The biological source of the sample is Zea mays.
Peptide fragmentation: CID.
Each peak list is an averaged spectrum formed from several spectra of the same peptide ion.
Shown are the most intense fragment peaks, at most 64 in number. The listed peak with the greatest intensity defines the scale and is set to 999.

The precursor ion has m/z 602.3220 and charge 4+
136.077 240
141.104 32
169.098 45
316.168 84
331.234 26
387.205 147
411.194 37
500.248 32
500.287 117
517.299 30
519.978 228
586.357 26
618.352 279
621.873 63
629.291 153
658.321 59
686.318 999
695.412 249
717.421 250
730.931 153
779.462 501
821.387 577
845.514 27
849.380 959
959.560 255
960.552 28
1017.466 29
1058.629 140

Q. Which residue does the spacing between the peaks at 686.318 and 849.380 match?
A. The gap amounts to 163.062; the matching residue is tyrosine (Y) at residue mass 163.063.

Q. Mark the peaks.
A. y3 at 331.234, y5 at 517.299, y6 at 618.352, y7 at 717.421, y8 at 845.514, y9 at 959.560, y10 at 1058.629, y11²⁺ at 586.357, y12²⁺ at 621.873, y13²⁺ at 695.412, y14²⁺ at 730.931, y15²⁺ at 779.462, y15³⁺ at 519.978, b4 at 500.248, b5 at 629.291, b6 at 686.318, b7 at 849.380, b9 at 1017.466, a6 at 658.321, a7 at 821.387, PA-CO internal at 141.104, PA internal at 169.098, PAF internal at 316.168, PAFA internal at 387.205, PAFAL internal at 500.287, imm. Y at 136.077, y9 iso1 at 960.552

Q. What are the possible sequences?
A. VRDEEGYPAFALVNKVTGEALK [0.99]

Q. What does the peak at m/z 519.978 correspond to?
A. m/z 519.978: y15³⁺, the last 15 residues (PAFALVNKVTGEALK), charge 3+.

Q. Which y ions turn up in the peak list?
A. y3, y5, y6, y7, y8, y9, y10, y11, y12, y13, y14 and y15.